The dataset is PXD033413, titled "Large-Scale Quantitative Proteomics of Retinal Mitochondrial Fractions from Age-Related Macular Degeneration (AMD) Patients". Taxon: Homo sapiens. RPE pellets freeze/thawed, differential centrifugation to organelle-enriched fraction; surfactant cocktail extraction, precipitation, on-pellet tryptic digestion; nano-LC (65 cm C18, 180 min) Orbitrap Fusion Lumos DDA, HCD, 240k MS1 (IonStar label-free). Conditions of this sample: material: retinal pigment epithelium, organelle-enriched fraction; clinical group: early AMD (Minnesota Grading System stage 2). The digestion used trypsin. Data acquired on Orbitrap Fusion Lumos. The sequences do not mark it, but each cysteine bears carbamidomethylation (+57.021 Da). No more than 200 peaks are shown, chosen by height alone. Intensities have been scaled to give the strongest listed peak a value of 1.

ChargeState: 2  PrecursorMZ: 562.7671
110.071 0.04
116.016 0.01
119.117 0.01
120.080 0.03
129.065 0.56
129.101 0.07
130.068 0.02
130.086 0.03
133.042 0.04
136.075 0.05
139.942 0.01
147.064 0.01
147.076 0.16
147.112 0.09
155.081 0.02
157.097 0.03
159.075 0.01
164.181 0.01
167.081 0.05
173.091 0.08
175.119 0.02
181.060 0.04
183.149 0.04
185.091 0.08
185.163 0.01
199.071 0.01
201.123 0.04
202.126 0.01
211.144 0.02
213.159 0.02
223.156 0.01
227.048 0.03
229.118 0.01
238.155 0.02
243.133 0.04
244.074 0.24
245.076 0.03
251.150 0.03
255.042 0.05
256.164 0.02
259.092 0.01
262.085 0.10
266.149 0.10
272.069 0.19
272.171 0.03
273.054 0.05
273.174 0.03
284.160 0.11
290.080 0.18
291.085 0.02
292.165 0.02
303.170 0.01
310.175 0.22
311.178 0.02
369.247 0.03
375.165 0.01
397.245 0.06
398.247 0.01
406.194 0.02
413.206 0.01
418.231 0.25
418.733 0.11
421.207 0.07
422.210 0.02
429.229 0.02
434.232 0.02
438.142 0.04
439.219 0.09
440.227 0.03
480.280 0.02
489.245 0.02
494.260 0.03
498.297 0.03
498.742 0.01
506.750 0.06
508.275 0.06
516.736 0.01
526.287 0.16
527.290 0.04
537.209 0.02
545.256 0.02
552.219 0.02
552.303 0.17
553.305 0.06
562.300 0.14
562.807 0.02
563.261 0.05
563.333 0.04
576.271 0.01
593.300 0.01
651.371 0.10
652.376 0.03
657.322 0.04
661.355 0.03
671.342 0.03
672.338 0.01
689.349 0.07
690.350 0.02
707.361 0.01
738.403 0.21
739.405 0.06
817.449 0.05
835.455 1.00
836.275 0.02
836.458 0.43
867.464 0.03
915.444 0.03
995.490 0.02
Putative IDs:
1. ECPSVLEYK	0.99
Modifications: only the fixed ones
Molecular formula: C49H77N11O17S
Intensity explained: 63%
Bonds covered: 8 of 8
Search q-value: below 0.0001
Source protein: Phosphoserine aminotransferase (PSAT1, Q9Y617)
Protein positions: 223-231
Observed mass: 1123.520 Da
Residues whose order the peaks leave open: none
Identified fragments: [(147.112, "y1"), (310.175, "y2"), (439.219, "y3"), (552.303, "y4"), (651.371, "y5"), (738.403, "y6"), (835.455, "y7"), (418.231, "y7(2+)"), (995.490, "y8"), (290.080, "b2"), (129.101, "y1-H2O"), (130.086, "y1-NH3"), (292.165, "y2-H2O"), (421.207, "y3-H2O"), (817.449, "y7-H2O"), (489.245, "y8-H2O(2+)"), (272.069, "b2-H2O"), (262.085, "a2"), (157.097, "internal PS-CO"), (167.081, "internal PS-H2O"), (185.091, "internal PS"), (185.163, "internal VL-CO"), (213.159, "internal VL"), (243.133, "internal LE"), (266.149, "internal PSV-H2O"), (284.160, "internal PSV"), (397.245, "internal PSVL"), (406.194, "internal LEY"), (526.287, "internal PSVLE"), (689.349, "internal PSVLEY"), (133.042, "imm(C(cam))"), (136.075, "imm(Y)"), (291.085, "b2 M+1"), (311.178, "y2 M+1"), (398.247, "internal PSVL M+1"), (418.733, "y7(2+) M+1"), (422.210, "y3-H2O M+1"), (527.290, "internal PSVLE M+1"), (553.305, "y4 M+1"), (652.376, "y5 M+1"), (690.350, "internal PSVLEY M+1"), (739.405, "y6 M+1"), (836.458, "y7 M+1")]